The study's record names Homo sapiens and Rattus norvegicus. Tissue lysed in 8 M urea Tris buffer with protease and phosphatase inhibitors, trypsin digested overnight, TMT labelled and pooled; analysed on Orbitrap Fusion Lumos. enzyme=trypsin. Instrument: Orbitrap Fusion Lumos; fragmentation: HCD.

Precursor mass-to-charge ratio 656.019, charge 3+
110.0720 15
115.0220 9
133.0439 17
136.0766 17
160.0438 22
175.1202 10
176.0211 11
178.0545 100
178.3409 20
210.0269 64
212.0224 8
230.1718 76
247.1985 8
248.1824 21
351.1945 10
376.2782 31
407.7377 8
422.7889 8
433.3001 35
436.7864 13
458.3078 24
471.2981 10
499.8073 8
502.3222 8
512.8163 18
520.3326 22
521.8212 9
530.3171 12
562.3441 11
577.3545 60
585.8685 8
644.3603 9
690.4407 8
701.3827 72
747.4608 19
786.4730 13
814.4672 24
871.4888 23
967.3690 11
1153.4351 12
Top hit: [+229.1629]-SGGVGGGLGSTC[+57.0215]GLGSGK[+229.1629] (0.99)
Mods: a TMT 6/10/11-plex tag on the N-terminus, carbamidomethylation on C12 and a TMT 6/10/11-plex tag on K18 | Formula: C75[13C]8H142N22[15N]2O28S | Calculated mass: 1965.0355 Da | Bonds covered: 11 of 17 | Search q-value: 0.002 | Taxon: Homo sapiens | Neutral mass: 1965.035 Da | Order not shown by the fragments: S1-V4, S10-C12
Fragment matches:
m/z 376.2782: y(1)
m/z 433.3001: y(2)
m/z 520.3326: y(3)
m/z 577.3545: y(4)
m/z 690.4407: y(5)
m/z 747.4608: y(6)
m/z 530.3171: b(4)
m/z 644.3603: b(6)
m/z 701.3827: b(7)
m/z 814.4672: b(8)
m/z 871.4888: b(9)
m/z 502.3222: y(3)-H2O
m/z 786.4730: a(8)
m/z 133.0439: Imm-C(cam)
m/z 230.1718: whole tag